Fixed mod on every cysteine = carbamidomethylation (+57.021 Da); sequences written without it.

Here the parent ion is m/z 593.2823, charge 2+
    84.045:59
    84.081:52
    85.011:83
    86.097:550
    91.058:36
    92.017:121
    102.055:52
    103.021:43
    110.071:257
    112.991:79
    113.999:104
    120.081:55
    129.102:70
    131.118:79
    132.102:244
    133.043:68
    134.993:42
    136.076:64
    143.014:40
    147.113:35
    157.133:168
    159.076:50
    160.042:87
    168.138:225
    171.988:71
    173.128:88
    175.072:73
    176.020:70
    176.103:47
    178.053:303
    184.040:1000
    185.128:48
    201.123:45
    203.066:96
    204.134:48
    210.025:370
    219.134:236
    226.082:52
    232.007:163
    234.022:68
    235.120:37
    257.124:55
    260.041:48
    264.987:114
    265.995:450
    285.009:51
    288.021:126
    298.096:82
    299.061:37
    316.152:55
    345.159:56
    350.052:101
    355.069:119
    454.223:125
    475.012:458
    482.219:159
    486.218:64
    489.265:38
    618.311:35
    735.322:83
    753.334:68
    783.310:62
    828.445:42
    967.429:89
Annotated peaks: 132.102 -> y1 +L | 219.134 -> y2 +S | 185.128 -> b2 +AL | 345.159 -> b3 +C | 482.219 -> b4 +H | 753.334 -> b7 +PSS | 967.429 -> b9 +VD | 201.123 -> y2-H2O | 316.152 -> y3-H2O | 735.322 -> b7-H2O | 157.133 -> a2 | 454.223 -> a4 | 486.218 -> internal-PSSVD | 86.097 -> immonium L/I | 110.071 -> immonium H | 133.043 -> immonium C(cam)
Top candidate: ALCHPSSVDSL 99%
Calculated mass: 1184.5496 Da
Precursor error: +0.4 ppm
Explained intensity: 29%
Cleavages seen: 6 of 10
Source protein: Histidine ammonia-lyase (HAL, P42357)
Location: 512-522
Taxon: Homo sapiens
Precursor neutral mass: 1184.550 Da
Order not fixed by the main ion series: A1-L2, P5-S7, V8-D9

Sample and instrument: The biological material was derived from Homo sapiens. Recorded for this sample: material: eccrine sweat; clinical group: healthy. The protease used was trypsin. Acquisition was done on Q Exactive Plus. Charge deconvolution was applied to those fragments whose charge was readable.